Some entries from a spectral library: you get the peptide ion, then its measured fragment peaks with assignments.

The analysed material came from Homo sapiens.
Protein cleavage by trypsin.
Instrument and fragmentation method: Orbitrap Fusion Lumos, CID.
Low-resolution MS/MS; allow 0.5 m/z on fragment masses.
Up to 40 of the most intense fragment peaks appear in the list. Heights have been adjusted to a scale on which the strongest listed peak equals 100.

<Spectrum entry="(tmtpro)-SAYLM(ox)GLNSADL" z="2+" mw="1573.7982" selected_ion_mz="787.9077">
<mz>388.1 405.2 463.2 472.2 519.2 528.7 558.2 585.8 620.3 626.3 629.2 646.9 655.8 656.5 664.8 671.8 680.7 689.2 713.5 721.6 722.4 739.2 754.4 755.8 761.3 764.8 769.7 770.5 776.5 778.9 818.4 836.3 886.4 929.1 943.4 949.4 1056.5 1112.4 1170.6 1257.4</mz>
<I>10 5 7 6 20 29 8 33 27 14 39 14 91 7 16 10 6 16 47 7 73 26 7 5 6 5 7 15 6 100 5 12 37 7 9 6 56 6 19 5</I>
<assignment>"y(4)-NH3" "y(4)" "b(2)" "" "y(5)" "" "" "" "" "b(3)" "" "" "" "" "" "" "" "y(7)" "" "" "" "b(4)" "" "" "" "" "" "" "" "precursor-H2O^2+" "y(8)-H2O" "y(8)" "b(5)" "" "b(6)" "y(9)" "b(7)" "y(10)" "b(8)" "b(9)"</assignment>
</Spectrum>
Assignment confidence: very high